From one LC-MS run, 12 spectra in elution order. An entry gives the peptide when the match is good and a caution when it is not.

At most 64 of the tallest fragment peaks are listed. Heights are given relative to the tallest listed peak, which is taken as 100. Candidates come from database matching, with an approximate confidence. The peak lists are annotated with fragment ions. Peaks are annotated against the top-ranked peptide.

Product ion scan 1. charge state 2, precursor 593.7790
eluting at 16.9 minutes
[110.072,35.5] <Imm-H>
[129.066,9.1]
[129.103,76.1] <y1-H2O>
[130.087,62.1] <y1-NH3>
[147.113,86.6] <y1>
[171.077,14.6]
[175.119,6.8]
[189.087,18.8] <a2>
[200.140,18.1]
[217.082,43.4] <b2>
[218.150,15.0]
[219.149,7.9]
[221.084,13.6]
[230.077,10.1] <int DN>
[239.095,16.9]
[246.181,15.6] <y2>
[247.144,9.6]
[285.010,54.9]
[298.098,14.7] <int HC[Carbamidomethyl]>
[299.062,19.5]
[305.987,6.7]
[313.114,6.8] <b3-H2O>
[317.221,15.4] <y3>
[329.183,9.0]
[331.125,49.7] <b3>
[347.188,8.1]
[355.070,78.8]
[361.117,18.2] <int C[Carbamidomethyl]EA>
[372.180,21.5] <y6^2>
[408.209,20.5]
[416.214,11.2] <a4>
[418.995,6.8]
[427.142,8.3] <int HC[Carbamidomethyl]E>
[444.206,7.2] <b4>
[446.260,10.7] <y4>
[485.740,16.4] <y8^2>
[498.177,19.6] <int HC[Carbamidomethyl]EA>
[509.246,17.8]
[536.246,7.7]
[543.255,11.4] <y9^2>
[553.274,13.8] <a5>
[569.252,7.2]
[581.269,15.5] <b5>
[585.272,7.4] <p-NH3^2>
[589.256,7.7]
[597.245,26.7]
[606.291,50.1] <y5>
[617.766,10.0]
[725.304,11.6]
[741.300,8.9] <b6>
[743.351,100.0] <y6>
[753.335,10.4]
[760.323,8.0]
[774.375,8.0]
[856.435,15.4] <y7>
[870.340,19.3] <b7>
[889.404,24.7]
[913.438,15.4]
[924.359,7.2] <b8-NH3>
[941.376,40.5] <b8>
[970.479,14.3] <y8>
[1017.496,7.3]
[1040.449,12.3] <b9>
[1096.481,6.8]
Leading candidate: TDNIHC[Carbamidomethyl]EAVK
Est. probability: 0.99
Precursor mass error: -1.2 ppm
Bond coverage: 9 of 9

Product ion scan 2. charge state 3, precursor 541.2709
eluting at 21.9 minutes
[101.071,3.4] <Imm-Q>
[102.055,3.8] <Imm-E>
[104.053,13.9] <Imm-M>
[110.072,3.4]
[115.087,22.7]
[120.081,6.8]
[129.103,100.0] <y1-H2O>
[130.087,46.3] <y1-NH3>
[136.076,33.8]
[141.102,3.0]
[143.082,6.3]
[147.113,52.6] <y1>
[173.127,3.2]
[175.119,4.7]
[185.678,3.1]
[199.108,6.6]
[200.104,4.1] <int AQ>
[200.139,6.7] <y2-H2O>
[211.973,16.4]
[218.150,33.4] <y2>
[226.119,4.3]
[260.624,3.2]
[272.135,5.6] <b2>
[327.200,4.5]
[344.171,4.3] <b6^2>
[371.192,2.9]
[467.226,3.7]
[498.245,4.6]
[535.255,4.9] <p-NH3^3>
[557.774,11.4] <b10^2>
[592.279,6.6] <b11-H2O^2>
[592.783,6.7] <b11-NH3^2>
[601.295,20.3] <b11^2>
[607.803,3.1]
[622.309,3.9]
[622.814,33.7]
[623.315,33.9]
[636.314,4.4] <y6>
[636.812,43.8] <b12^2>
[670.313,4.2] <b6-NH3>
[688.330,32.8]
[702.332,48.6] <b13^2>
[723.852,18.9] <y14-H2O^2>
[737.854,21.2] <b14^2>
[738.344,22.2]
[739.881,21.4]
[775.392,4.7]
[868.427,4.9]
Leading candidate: RDAGMRVAQESAMAK with an M+1 precursor
Est. probability: 0.99
Bond coverage: 8 of 14

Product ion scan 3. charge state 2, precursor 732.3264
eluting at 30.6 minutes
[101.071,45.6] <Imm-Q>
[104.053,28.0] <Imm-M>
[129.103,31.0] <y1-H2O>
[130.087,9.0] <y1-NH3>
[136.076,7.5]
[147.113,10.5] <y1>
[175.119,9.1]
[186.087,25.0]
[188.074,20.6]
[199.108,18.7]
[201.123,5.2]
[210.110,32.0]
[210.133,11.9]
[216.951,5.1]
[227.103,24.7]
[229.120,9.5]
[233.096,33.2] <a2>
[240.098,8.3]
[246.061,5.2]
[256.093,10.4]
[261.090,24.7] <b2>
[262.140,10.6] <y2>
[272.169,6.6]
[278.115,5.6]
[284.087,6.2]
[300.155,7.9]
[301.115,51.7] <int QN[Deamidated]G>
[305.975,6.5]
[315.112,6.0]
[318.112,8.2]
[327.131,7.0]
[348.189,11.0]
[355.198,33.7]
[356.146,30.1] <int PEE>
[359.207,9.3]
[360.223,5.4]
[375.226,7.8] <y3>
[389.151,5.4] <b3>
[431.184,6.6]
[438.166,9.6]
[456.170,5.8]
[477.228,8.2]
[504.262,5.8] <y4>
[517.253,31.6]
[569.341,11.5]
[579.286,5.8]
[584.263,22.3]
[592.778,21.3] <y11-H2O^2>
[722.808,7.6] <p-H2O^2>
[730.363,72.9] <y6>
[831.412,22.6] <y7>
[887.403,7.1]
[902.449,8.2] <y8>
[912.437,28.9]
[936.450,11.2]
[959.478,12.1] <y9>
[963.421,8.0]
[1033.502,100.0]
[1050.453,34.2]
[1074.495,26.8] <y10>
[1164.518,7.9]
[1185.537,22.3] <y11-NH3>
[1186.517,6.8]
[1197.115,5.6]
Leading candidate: MEQN[Deamidated]GATPEELDK with an M+1 precursor
Est. probability: 0.90
Bond coverage: 10 of 12

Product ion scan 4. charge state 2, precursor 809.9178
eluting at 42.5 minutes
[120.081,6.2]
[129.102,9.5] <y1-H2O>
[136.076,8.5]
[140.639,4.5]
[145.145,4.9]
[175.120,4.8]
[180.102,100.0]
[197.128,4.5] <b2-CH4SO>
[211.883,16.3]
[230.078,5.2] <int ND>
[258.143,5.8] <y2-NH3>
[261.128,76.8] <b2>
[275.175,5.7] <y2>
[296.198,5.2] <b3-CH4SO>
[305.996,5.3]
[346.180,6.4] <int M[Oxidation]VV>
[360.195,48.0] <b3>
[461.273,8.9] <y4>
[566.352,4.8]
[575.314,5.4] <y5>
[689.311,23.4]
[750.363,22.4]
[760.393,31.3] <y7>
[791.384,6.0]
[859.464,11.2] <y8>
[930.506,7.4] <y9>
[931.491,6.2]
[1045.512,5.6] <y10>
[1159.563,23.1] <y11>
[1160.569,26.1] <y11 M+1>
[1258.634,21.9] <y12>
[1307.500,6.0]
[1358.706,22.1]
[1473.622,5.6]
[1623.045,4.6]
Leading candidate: LM[Oxidation]VVNDAVANNSVQK with an M+1 precursor
Est. probability: 0.99
Bond coverage: 10 of 14

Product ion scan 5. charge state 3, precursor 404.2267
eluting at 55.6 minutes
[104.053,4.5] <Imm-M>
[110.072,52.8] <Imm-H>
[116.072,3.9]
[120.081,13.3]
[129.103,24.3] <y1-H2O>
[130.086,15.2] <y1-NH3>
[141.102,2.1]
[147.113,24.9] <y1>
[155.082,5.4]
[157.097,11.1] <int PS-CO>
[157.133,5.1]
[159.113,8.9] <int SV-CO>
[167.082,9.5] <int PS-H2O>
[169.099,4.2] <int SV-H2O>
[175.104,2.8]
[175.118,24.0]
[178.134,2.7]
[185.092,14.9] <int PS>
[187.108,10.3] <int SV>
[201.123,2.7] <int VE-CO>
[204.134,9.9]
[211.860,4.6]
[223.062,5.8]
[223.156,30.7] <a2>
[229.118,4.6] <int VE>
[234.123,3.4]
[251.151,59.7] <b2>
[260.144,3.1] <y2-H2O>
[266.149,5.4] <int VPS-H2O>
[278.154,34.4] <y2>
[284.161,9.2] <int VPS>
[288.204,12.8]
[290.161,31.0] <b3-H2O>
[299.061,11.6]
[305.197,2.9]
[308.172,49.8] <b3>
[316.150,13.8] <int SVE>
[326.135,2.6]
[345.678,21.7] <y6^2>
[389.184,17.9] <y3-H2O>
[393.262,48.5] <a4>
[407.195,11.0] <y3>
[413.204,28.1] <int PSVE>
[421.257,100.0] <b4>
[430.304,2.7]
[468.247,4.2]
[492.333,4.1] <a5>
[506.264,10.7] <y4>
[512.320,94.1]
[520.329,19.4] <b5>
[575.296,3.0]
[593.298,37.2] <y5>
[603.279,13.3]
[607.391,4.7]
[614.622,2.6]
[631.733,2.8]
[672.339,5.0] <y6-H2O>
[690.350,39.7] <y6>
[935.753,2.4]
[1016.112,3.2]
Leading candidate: HLGLVPSVEMK with an M+1 precursor
Est. probability: 0.99
Bond coverage: 9 of 10

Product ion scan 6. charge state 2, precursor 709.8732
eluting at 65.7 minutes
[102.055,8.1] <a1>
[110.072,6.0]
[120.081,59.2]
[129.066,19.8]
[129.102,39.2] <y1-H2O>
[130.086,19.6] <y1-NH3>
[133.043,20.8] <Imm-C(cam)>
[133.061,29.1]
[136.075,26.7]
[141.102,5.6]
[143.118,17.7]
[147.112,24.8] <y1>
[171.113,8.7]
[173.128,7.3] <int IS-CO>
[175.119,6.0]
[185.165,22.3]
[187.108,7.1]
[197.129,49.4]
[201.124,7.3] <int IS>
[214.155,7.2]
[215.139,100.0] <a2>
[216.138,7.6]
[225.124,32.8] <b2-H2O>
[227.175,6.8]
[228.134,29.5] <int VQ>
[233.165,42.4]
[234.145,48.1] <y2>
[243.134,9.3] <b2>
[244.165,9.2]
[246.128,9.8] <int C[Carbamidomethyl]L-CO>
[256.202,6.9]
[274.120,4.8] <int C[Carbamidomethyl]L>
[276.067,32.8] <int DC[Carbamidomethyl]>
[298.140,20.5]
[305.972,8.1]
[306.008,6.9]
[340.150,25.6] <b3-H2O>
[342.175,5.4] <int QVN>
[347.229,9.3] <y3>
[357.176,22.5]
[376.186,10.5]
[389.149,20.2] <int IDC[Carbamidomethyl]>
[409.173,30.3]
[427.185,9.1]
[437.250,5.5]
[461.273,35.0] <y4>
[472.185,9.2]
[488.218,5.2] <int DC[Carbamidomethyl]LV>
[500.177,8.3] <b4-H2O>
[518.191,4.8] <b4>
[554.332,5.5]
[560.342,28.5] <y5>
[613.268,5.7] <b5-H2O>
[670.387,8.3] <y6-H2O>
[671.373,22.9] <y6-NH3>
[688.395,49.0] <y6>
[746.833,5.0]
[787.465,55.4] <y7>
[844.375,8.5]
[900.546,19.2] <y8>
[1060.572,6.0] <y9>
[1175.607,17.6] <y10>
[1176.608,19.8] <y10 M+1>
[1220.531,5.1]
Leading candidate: EIDC[Carbamidomethyl]LVQVNISK with an M+1 precursor
Est. probability: 0.99
Bond coverage: 10 of 11

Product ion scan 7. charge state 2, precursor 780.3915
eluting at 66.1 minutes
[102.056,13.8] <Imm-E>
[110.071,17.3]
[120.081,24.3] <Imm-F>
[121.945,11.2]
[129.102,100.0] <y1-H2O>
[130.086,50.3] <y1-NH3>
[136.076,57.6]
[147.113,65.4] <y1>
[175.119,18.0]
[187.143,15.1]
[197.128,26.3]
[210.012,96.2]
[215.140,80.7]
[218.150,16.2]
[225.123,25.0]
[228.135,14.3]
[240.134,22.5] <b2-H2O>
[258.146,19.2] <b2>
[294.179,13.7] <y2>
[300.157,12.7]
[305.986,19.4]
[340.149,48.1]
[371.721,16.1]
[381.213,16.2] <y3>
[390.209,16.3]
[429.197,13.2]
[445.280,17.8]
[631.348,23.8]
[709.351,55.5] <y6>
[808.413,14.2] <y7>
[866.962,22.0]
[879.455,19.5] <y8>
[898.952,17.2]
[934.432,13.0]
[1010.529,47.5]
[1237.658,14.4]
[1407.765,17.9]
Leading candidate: KEEFFAVN[Deamidated]NVSFK
Est. probability: 0.55
Close rivals: KEEFFAVNN[Deamidated]VSFK (prob. 0.40)

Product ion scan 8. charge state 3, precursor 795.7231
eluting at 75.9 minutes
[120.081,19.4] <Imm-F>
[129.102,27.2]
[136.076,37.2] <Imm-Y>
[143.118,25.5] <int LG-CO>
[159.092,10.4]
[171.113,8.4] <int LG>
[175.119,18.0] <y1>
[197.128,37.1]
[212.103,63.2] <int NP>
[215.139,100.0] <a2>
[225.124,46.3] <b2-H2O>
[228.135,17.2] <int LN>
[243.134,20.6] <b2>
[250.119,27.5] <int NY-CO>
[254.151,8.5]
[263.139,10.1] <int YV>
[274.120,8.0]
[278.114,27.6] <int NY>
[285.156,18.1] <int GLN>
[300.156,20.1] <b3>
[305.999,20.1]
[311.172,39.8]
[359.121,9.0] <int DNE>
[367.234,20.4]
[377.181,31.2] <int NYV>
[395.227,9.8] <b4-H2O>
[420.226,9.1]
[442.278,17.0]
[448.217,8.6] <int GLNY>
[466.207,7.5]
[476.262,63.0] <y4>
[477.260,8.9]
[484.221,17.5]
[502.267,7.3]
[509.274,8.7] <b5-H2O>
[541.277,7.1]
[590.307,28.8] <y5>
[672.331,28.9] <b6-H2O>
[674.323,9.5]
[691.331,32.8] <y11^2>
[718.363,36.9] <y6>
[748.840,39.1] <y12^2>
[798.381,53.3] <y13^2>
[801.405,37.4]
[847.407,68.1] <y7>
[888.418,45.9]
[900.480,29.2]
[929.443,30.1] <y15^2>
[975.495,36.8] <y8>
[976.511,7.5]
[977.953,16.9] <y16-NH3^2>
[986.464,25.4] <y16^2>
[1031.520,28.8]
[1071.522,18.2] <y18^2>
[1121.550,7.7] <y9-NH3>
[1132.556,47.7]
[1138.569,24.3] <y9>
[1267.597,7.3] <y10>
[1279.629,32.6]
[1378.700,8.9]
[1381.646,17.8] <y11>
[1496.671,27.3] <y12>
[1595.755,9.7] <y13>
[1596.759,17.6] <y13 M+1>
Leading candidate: ELGLNYVVDNEYKEQNPFGR with an M+1 precursor
Est. probability: 0.99
Bond coverage: 15 of 19

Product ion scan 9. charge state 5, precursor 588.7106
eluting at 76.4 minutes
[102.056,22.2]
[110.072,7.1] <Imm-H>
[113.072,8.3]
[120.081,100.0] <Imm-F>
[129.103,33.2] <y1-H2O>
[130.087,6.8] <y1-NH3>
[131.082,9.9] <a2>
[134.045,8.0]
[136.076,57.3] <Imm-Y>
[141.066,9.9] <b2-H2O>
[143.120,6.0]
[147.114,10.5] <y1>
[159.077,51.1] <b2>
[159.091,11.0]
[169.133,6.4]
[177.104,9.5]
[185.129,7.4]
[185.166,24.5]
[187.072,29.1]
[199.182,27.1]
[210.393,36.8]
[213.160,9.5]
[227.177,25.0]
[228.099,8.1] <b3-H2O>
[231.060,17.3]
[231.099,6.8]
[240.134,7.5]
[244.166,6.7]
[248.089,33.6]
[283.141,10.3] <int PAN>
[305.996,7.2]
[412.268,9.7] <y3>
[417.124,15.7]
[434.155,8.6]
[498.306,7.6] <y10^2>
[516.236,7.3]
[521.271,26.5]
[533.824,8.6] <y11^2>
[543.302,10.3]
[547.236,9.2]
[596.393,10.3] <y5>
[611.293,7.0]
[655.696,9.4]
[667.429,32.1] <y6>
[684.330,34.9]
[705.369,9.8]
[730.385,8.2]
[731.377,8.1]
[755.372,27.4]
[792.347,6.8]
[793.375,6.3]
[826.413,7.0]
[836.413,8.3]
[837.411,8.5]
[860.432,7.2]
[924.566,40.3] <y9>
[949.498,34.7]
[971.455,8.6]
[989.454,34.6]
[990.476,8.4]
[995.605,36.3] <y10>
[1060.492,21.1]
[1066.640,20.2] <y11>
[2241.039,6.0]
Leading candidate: GTSPANTAAGFGDHYAGLALAAGSLAALHKK with an M+1 precursor
Est. probability: 0.90
Bond coverage: 8 of 30

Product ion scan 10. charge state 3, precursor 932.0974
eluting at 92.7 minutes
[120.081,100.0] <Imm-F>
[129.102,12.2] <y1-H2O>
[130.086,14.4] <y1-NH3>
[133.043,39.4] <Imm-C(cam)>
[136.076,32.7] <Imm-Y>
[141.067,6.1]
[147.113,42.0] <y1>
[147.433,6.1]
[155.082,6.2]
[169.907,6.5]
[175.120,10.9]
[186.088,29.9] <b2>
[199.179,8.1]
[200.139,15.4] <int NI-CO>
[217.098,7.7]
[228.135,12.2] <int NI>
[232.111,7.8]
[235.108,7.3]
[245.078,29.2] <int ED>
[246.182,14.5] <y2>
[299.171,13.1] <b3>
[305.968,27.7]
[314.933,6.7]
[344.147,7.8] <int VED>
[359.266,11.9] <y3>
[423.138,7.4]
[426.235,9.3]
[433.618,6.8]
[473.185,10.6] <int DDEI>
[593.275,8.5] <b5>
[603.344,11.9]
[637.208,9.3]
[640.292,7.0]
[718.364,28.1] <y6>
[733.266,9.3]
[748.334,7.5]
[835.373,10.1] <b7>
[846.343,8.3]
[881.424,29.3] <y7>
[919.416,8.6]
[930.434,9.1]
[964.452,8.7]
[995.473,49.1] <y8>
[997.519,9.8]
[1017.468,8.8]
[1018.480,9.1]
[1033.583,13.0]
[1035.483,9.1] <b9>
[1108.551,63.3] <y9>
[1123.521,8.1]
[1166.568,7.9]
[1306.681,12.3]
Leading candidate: ANIFM[Oxidation]NQTVEDFC[Carbamidomethyl]VLNYDDEIVK with an M+1 precursor
Est. probability: 0.99
Bond coverage: 12 of 22

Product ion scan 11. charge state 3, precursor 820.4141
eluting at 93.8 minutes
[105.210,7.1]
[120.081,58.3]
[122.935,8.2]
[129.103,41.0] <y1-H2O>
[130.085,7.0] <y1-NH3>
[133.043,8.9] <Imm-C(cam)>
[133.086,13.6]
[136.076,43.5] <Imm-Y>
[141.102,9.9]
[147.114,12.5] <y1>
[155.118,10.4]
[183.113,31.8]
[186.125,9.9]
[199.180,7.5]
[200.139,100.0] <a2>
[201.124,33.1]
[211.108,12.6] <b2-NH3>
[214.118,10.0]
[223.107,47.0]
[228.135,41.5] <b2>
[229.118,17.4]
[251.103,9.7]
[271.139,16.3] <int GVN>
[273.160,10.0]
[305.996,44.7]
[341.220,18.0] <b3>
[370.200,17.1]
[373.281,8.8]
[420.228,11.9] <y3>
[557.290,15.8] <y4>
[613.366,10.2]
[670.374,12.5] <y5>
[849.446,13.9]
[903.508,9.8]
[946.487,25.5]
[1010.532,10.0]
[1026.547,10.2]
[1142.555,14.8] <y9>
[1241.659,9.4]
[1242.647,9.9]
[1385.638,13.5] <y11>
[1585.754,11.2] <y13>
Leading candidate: NLLGVNVYTVNEEDDILHC[Carbamidomethyl]LK with an M+1 precursor
Est. probability: 0.45
Close rivals: NLLGVNVYTVNEEDDIIHC[Carbamidomethyl]LK with an M+1 precursor (prob. 0.45)

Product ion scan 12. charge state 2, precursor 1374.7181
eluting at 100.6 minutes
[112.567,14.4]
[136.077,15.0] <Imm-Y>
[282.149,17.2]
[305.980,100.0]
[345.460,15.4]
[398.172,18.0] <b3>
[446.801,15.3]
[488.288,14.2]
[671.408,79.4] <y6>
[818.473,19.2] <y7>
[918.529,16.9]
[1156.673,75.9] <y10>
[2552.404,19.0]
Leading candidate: YAYLVC[Carbamidomethyl]SQTLEYVPQIFPINSLK with an M+2 precursor
Est. probability: 0.60

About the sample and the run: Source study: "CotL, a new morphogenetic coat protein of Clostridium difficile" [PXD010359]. Source species: Clostridioides difficile 630. Sample details: strain: 630; material: spores; extract: total spore proteins, urea 8 M. Digestion enzyme: trypsin. Measured on Q Exactive HF (HCD).